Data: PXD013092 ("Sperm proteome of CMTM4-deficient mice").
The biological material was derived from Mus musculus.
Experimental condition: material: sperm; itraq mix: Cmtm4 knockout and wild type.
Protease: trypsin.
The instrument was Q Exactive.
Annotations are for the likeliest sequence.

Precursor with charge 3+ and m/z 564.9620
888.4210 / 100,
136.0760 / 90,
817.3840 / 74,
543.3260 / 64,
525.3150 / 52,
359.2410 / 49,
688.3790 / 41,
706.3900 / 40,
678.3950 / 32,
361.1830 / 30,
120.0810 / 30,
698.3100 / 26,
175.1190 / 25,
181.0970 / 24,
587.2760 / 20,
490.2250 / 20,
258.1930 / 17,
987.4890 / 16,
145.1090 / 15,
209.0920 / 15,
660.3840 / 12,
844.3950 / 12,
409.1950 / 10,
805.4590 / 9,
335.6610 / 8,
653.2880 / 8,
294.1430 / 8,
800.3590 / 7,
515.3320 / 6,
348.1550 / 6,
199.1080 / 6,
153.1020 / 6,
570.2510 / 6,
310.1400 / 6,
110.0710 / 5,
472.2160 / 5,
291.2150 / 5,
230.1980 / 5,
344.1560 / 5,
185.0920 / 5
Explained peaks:
y1 175.1190
y3 361.1830
y3^2 181.0970
y4 490.2250
y5 587.2760
y5^2 294.1430
y6^2 335.6610
y7 817.3840
y7^2 409.1950
y8 888.4210
y9 987.4890
b1 258.1930
b2 359.2410
b4 543.3260
b5 706.3900
b6 805.4590
y3-17 344.1560
y4-18 472.2160
y5-17 570.2510
y6-17 653.2880
y7-17 800.3590
b4-18 525.3150
b5-18 688.3790
a1 230.1980
a4 515.3320
a5 678.3950
internal PS 185.0920
internal TP 199.1080
internal T(-h2o)PE 310.1400
internal PSY 348.1550
imm. F 120.0810
imm. Y 136.0760
cleaved tag 145.1090
Leading candidate: (itraq4)-ITPSYVAFT(-h2o)PEGER (90%)
Mods: an iTRAQ 4-plex tag on the N-terminus and dehydration on T9; Molecular formula: C75[13C]3H117N18[15N]O23; Precursor mass error: +0.1 ppm; Matched intensity: 91%